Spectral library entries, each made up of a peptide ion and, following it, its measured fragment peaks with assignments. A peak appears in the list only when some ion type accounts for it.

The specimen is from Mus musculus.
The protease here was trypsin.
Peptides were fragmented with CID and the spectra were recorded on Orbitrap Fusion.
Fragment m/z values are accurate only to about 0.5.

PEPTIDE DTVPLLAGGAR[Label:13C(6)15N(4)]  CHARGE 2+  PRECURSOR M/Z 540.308
256.12	4	y2
382.65	11	y8^2
413.27	10	b4
526.08	9	b5
531.59	100	prec-18^2
639.08	9	b6
710.35	4	b7
764.52	29	y8
765.47	6	y8+i
Confidence: highly likely

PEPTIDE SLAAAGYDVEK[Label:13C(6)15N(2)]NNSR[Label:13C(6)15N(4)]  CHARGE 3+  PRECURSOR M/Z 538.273
173.05	2	a2
201.16	4	b2
343.30	3	b4
414.23	3	b5
471.72	3	y13^3
600.23	18	y10^2
635.96	20	y11^2
671.34	11	y12^2 or b13^2
697.93	2	y13-18^2
707.11	100	y13^2
Confidence: almost certain